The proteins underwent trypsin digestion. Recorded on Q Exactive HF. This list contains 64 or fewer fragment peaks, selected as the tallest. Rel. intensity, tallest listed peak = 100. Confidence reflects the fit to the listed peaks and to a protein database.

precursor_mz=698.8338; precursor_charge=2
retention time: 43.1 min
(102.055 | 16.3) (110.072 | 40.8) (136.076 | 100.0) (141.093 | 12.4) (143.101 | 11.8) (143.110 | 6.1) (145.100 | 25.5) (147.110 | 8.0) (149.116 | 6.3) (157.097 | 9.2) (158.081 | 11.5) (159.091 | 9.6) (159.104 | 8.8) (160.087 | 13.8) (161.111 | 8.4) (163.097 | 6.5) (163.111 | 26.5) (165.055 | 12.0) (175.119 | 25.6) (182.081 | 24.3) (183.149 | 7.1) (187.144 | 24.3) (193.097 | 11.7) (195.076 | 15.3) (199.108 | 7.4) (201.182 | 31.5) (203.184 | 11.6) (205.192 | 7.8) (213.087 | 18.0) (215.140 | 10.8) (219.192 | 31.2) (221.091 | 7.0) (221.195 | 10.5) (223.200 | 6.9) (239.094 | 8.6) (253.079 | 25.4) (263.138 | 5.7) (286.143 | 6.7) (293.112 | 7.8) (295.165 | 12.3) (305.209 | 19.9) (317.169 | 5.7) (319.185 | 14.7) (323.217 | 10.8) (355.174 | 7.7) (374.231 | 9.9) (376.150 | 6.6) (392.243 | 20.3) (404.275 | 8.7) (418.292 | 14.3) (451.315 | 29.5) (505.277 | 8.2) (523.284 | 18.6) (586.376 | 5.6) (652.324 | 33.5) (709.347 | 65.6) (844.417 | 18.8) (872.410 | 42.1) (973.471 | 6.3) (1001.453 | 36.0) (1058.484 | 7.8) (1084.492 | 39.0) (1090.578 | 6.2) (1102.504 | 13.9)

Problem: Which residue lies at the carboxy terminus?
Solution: Tyrosine, Y.

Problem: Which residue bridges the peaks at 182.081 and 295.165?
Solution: Here the gap is 113.084, a match for leucine or isoleucine (L/I) with its residue mass of 113.084.

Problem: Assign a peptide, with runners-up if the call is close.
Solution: (+304.21)-SMEGYETLY
Confidence: high, 99%

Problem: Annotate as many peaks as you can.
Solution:
mz,ion
182.081,y_1
295.165,y_2
392.243,b_1
523.284,b_2
652.324,b_3
709.347,b_4
872.410,b_5
1001.453,b_6
1102.504,b_7
505.277,b_2-H2O
1084.492,b_7-H2O
844.417,a_5
102.055,immonium E
136.076,immonium Y

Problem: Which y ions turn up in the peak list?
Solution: y1 and y2.

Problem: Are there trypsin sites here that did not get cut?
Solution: None present.

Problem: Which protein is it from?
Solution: Isocitrate dehydrogenase [NAD] subunit, mitochondrial (C7M84_006667, A0A3R7PRK1), residues 123 to 131 (shared; other genes: 1).